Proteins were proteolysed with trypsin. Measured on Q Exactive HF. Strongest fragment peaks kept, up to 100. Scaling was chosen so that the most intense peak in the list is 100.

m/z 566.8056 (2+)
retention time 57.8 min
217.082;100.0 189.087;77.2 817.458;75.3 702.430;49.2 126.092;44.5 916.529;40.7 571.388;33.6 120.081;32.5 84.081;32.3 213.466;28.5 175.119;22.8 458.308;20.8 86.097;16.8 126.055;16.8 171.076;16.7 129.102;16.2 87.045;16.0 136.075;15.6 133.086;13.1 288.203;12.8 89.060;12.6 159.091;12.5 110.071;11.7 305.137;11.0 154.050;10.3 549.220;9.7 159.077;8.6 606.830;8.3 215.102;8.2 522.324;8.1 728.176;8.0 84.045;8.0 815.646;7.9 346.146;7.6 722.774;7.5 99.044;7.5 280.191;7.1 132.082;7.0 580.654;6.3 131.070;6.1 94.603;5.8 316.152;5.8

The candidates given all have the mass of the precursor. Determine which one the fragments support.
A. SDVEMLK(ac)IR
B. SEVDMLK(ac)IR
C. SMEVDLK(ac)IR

B; SEVDMLK(ac)IR. Match counts for b and y ions: 5 for A, 9 for B and 4 for C.

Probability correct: 99%
Ions assigned: 84.045: E-H2O immonium | 86.097: L/I immonium | 126.092: K(ac)-NH3 immonium | 175.119: y(1) | 189.087: a(2) | 215.102: internal VD | 217.082: b(2) | 288.203: y(2) | 316.152: b(3) | 346.146: internal VDM | 458.308: y(3) | 571.388: y(4) | 702.430: y(5) | 817.458: y(6) | 916.529: y(7)